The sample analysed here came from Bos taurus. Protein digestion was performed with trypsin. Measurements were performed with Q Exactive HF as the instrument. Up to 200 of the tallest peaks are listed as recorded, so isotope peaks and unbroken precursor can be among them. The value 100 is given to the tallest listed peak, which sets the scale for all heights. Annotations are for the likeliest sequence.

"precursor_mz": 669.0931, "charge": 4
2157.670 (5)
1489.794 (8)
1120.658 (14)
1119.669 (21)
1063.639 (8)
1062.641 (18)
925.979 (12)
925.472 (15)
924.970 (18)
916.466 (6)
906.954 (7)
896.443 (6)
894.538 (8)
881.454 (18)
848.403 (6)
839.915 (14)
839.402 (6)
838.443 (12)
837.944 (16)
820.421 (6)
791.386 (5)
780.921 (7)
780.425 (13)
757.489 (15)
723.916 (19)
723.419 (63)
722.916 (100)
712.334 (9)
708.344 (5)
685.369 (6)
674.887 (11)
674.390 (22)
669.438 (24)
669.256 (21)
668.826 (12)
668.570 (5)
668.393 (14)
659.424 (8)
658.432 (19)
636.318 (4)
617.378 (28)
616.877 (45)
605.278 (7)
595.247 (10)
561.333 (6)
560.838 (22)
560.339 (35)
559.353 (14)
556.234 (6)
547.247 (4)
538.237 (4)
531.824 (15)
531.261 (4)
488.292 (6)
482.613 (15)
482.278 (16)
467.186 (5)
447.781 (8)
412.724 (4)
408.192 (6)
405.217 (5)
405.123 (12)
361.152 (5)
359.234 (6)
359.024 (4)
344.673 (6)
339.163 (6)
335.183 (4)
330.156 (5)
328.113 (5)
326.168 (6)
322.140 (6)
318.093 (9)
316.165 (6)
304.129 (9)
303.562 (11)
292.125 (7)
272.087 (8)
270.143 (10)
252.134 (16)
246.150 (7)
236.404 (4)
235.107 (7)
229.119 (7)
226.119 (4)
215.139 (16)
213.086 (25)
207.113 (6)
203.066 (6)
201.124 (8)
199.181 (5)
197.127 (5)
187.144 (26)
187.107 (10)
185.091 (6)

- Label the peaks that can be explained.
  359.234 = y(3); 559.353 = y(5); 658.432 = y(6); 757.489 = y(7); 894.538 = y(8); 447.781 = y(8)²⁺; 1062.641 = y(10); 531.824 = y(10)²⁺; 1119.669 = y(11); 560.339 = y(11)²⁺; 616.877 = y(12)²⁺; 674.390 = y(13)²⁺; 722.916 = y(14)²⁺; 482.278 = y(14)³⁺; 780.425 = y(15)²⁺; 837.944 = y(16)²⁺; 881.454 = y(17)²⁺; 924.970 = y(18)²⁺; 187.107 = b(2); 712.334 = b(7); 916.466 = y(18)-NH3²⁺; 316.165 = b(3)-H2O; 185.091 = internal DP-CO; 201.124 = internal LS; 203.066 = internal SD; 207.113 = internal SF-CO; 213.086 = internal DP; 226.119 = internal GPA; 229.119 = internal DL; 235.107 = internal SF; 304.129 = internal SFS-H2O; 318.093 = internal SDD; 322.140 = internal SFS; 326.168 = internal PDL; 328.113 = internal DDP; 405.123 = internal SSDD; 482.613 = y(14)³⁺+i; 560.838 = y(11)²⁺+i; 617.378 = y(12)²⁺+i; 674.887 = y(13)²⁺+i; 723.419 = y(14)²⁺+i; 723.916 = y(14)²⁺+2i; 780.921 = y(15)²⁺+i; 838.443 = y(16)²⁺+i; 925.472 = y(18)²⁺+i; 925.979 = y(18)²⁺+2i; 1063.639 = y(10)+i

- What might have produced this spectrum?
  VSFSYAGLSSDDPDLGPAHVVTVIAR (high, 99%)

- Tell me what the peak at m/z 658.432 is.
  Assignment for m/z 658.432: y(6), i.e. the last 6 residues (VTVIAR), charge 1+.